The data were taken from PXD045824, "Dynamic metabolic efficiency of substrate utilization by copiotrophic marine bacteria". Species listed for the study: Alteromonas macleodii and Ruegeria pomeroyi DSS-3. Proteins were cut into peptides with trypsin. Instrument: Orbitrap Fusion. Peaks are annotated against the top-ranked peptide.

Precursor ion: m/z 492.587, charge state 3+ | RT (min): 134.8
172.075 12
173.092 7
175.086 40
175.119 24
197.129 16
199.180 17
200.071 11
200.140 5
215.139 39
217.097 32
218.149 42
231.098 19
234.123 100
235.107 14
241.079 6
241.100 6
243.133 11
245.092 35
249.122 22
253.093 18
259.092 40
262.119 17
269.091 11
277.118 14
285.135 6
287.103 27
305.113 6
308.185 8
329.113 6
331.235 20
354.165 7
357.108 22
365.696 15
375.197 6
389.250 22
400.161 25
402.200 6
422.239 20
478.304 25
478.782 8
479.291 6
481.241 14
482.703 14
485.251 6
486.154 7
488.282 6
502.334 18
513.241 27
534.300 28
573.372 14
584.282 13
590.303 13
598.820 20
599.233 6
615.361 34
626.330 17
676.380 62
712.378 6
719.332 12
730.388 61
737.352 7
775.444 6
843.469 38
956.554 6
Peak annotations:
- y2+ +AK, 218.149
- y3+ +L, 331.235
- y4+ +F, 478.304
- y5+ +H, 615.361
- y5++, 308.185
- y6+ +D, 730.388
- y6++, 365.696
- y7+ +I, 843.469
- y7++, 422.239
- y8+ +I, 956.554
- y8++, 478.782
- b2+ +NF, 262.119
- y2-H2O+, 200.140
- y6-H2O+, 712.378
- y9-H2O++, 534.300
- y10-H2O++, 598.820
- b2-NH3+, 245.092
- a2+, 234.123
- DHF internal, 400.161
Candidate: NFEEIIDHFLAK - secure, 99%
Modified residues: none
Chemical formula: C69H102N16O20
Intensity explained: 42%
Bonds covered: 8 of 11
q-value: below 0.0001
Protein match: Xylose isomerase (xylA, Q5LV46)
Location: 117-128
Protein's organism: Ruegeria pomeroyi
Precursor neutral mass: 1474.739 Da